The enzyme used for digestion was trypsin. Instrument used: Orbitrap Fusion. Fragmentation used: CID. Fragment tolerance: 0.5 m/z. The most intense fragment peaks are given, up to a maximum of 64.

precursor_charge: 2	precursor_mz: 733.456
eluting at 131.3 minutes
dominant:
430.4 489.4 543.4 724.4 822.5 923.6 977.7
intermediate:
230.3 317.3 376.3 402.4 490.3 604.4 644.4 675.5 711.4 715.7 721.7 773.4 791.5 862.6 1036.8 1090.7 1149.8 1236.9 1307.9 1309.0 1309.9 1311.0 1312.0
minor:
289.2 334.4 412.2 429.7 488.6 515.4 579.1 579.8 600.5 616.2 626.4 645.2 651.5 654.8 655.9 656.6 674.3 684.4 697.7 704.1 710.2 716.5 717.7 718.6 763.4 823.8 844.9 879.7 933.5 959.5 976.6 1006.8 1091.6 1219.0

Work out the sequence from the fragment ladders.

The precursor appears at m/z 733.456 with charge 2+; its neutral mass is 1464.897 Da.

y series read C-terminus first; origin at water plus a proton (19.018):
y1 376.3: +357.3 = K(+229.16)
y2 489.4: +113.1 = L/I
y3 604.4: +115.0 = D
y4 675.5: +71.1 = A
y5 822.5: +147.0 = F
y6 923.6: +101.1 = T
y7 1036.8: +113.2 = L/I
y8 1149.8: +113.0 = L/I
Mass difference, last y ion to MH+: 316.1 = S with the terminal +229.16

We read the b series from the N-terminus, starting from a proton (1.007):
b1 317.3: +316.3 = S with the terminal +229.16
b2 430.4: +113.1 = L/I
b3 543.4: +113.0 = L/I
b4 644.4: +101.0 = T
b5 791.5: +147.1 = F
b6 862.6: +71.1 = A
b7 977.7: +115.1 = D
b8 1090.7: +113.0 = L/I
How far from the last b ion to MH+ minus water? 357.2 = K(+229.16)

For the matched peptide, (+229.16)-SLLTFADLK(+229.16), the calculated mass is 1464.896 Da. The masses do not tell L from I, so that choice is not read from the ladders.

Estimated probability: 99%
Fragment assignments: y1+ 376.3 | y2+ 489.4 | y3+ 604.4 | y4+ 675.5 | y5+ 822.5 | y6+ 923.6 | y7+ 1036.8 | y8+ 1149.8 | b1+ 317.3 | b2+ 430.4 | b3+ 543.4 | b4+ 644.4 | b5+ 791.5 | b6+ 862.6 | b7+ 977.7 | b8+ 1090.7 | b4-H2O+ 626.4 | b7-H2O+ 959.5 | a1+ 289.2 | a2+ 402.4 | a3+ 515.4 | p-H2O++ 724.4 | y2+ iso1 490.3 | b4+ iso1 645.2 | b8+ iso1 1091.6